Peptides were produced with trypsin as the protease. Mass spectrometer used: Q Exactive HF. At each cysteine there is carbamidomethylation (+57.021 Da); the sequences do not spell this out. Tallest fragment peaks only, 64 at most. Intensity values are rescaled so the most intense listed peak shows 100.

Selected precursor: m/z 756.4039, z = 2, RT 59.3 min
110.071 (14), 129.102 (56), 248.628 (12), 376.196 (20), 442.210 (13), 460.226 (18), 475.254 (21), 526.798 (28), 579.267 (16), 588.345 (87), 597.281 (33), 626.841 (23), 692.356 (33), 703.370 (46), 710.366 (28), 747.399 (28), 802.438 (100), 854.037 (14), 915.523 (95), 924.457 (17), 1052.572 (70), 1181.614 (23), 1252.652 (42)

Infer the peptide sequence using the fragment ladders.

The 2+ precursor ion, m/z 756.4039, has neutral mass 1510.793 Da.

Starting from water plus a proton (19.018), the y series reads from the C-terminus:
y ion 376.196: +357.178 = a gap (residues unknown)
y ion 475.254: +99.058 = V
y ion 588.345: +113.091 = L/I
y ion 703.370: +115.025 = D
y ion 802.438: +99.068 = V
y ion 915.523: +113.085 = L/I
y ion 1052.572: +137.049 = H
y ion 1181.614: +129.042 = E
y ion 1252.652: +71.038 = A
What is left from the last y ion to MH+: 259.15 = maybe K + M; order not shown

Stepping through the b ions from the N-terminus, beginning from a proton (1.007):
b ion 460.226: +459.219 = a gap (residues unknown)
b ion 597.281: +137.055 = H
b ion 710.366: +113.085 = L/I
b ion 924.457: +214.091 = maybe D + V; order not shown

Partial sequence: [gap 259.15]AEHLVDLV[gap 357.178]. L stands for leucine or isoleucine, which have the same mass.

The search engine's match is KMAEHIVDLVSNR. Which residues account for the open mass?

Gap 259.15 -> KM (259.135)
Gap 357.178 -> SNR (357.176)
Whole peptide: calculated 1510.793 Da, measured 1510.793.

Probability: 99%
Fragment annotation: 110.071 -> immonium H | 376.196 -> y3 | 442.210 -> b4-H2O | 460.226 -> b4 | 475.254 -> y4 | 526.798 -> y9++ | 579.267 -> b5-H2O | 588.345 -> y5 | 597.281 -> b5 | 626.841 -> y11++ | 692.356 -> y12++ | 703.370 -> y6 | 710.366 -> b6 | 747.399 -> precursor-H2O++ | 802.438 -> y7 | 915.523 -> y8 | 924.457 -> b8 | 1052.572 -> y9 | 1181.614 -> y10 | 1252.652 -> y11